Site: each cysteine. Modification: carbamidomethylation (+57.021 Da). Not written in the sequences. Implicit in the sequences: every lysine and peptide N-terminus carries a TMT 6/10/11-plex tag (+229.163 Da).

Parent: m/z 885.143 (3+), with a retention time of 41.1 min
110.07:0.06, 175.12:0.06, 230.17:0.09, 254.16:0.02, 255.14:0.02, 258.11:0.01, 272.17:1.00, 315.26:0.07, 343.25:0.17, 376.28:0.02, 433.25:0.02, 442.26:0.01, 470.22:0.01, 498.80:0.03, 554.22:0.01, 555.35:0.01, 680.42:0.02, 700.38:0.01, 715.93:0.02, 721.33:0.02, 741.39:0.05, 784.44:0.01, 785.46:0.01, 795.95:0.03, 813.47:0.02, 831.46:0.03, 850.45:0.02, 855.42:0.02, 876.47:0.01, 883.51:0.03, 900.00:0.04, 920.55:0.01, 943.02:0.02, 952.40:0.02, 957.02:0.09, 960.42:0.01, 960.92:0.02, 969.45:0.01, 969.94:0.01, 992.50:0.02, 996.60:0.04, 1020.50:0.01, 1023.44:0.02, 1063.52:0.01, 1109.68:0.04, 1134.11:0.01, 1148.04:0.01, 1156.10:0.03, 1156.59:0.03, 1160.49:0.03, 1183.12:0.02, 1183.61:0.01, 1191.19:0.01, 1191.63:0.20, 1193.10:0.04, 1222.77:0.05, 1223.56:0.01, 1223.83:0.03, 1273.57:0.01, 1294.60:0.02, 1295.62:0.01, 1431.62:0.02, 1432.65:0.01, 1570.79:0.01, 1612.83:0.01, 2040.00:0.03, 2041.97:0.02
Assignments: y_1+ +R (175.12), y_2+ +P (272.17), y_7+ (741.39), y_8+ +N (855.42), y_9+ +H (992.50), y_10+ +A (1063.52), y_11+ +C (1223.56), y_12+ +A (1294.60), y_21++ (1156.10), b_1+ +I (343.25), b_5+ (784.44), b_6+ +V (883.51), b_7+ +L (996.60), b_8+ +L (1109.68), b_9+ +L (1222.77), b_10++ +H (680.42), b_11++ +A (715.93), b_12++ +C (795.95), b_13++ +A (831.46), b_14++ +H (900.00), b_15++ +N (957.02), b_19++ (1134.11), b_20++ +D (1191.63), y_2-H2O+ (254.16), y_2-NH3+ (255.14), b_20-NH3++ (1183.12), a_1+ (315.26), int(EQ) (258.11), int(PTGVD) (470.22), H immonium (110.07), cleaved tag (230.17)
Best hit: IPEQSVLLLHACAHNPTGVDPR, secure
Modifications: only the fixed ones
Formula: C113[13C]4H190N33[15N]O34S
Calculated mass: 2652.4009 Da
Intensity explained: 79%
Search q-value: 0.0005
Source protein: Aspartate aminotransferase, mitochondrial (Got2, P00507)
Residues: 201-222
Taxon: Rattus norvegicus
Precursor neutral mass: 2652.407 Da

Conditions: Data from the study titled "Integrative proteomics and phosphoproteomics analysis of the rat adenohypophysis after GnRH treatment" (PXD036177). Origin (species): Rattus norvegicus. Recorded for this sample: material: adenohypophysis; multiplexed conditions: negative control and GnRH (gonadorelin) treated. Proteins were proteolysed with trypsin. Instrument used: Q Exactive HF. Fragmentation used: HCD.